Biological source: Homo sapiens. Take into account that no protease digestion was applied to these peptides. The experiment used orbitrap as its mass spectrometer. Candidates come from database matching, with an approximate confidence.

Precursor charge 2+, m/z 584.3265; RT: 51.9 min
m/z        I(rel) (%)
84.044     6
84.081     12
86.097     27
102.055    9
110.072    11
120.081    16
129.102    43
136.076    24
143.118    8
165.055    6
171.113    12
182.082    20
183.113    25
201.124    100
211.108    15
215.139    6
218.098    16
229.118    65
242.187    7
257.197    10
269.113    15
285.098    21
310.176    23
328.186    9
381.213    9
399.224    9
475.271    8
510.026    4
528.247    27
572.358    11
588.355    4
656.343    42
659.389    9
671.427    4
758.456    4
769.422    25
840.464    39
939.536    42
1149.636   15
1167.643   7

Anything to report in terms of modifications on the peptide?
No, there is none to report.

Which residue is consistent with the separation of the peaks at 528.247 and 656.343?
Subtraction gives 128.096, which matches the residue mass of lysine (K) (128.095).

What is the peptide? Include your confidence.
EVVAIKKMSY, probability 99%

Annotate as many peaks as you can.
201.124 → a2
229.118 → b2
939.536 → y8
656.343 → y5
840.464 → y7
86.097 → Imm-L/I
528.247 → y4
769.422 → y6
136.076 → Imm-Y
310.176 → b3-H2O
182.082 → y1
211.108 → b2-H2O
269.113 → y2
84.081 → Imm-K-NH3
171.113 → VA internal
257.197 → KK internal
328.186 → b3
102.055 → a1
381.213 → b4-H2O
399.224 → b4
143.118 → VA-CO internal
475.271 → KKMS internal
1167.643 → parent
242.187 → IK internal
84.044 → Imm-E-H2O

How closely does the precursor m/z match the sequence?
Calculated m/z 584.3257 implies an error of +1.3 ppm.

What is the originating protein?
Serine/threonine-protein kinase TAO1 (TAOK1, Q7L7X3), residues 52 to 61 (not unique: other genes encoding it, 2).